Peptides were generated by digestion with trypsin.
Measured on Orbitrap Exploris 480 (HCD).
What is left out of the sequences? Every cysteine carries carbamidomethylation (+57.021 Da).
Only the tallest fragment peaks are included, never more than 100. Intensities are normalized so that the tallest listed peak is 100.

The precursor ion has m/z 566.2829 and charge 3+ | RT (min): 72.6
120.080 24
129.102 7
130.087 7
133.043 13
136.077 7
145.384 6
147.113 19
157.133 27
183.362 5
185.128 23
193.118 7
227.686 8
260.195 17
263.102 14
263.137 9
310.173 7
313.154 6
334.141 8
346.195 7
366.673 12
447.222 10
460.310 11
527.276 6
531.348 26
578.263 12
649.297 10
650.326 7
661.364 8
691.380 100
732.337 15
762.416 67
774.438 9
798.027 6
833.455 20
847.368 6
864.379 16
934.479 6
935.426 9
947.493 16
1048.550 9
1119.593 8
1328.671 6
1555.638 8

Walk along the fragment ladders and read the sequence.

A neutral mass of 1695.827 Da follows from the precursor at m/z 566.2829 with charge 3+.

y series, C-terminal residue first, counted from water plus a proton (19.018):
y1 147.113: +128.095 = K
y2 260.195: +113.082 = L/I
y4 460.310: +200.115 = a gap that could be L/I + S, or T + V
y5 531.348: +71.038 = A
y6 691.380: +160.032 = C(+57.02)
y7 762.416: +71.036 = A
y8 833.455: +71.039 = A
y9 947.493: +114.038 = N
y10 1048.550: +101.057 = T
y11 1119.593: +71.043 = A
Gap from the last y ion to MH+: 577.24 = a gap, not read here

b ions: N-terminus first, starting mass one proton (1.007):
b2 185.128: +184.121 = a gap that could be A + L/I
b4 447.222: +262.094 = a gap that could be D + F, or M + M
b5 578.263: +131.041 = M
b6 649.297: +71.034 = A
b8 864.379: +215.082 = a gap that could be N + T, or Q + S
b9 935.426: +71.047 = A

These singly charged ions give only part of the sequence: [184.121 Da][262.094 Da]MATNAACA[200.115 Da]LK. Read L as L or I.

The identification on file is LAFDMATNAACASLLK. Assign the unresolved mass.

184.121 Da is LA, whose residues add up to 184.121.
262.094 Da is FD, whose residues add up to 262.095.
200.115 Da is SL, whose residues add up to 200.116.
The peptide's calculated mass is 1695.832 Da.

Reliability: 99%
Peak annotations:
* 120.080 = imm(F)
* 129.102 = y1-H2O
* 130.087 = y1-NH3
* 133.043 = imm(C(cam))
* 147.113 = y1
* 157.133 = a2
* 185.128 = b2
* 260.195 = y2
* 263.102 = int FD
* 334.141 = int AFD
* 346.195 = y6²⁺
* 447.222 = b4
* 460.310 = y4
* 531.348 = y5
* 578.263 = b5
* 649.297 = b6
* 691.380 = y6
* 732.337 = b7-H2O
* 762.416 = y7
* 833.455 = y8
* 847.368 = b8-NH3
* 864.379 = b8
* 935.426 = b9
* 947.493 = y9
* 1048.550 = y10
* 1119.593 = y11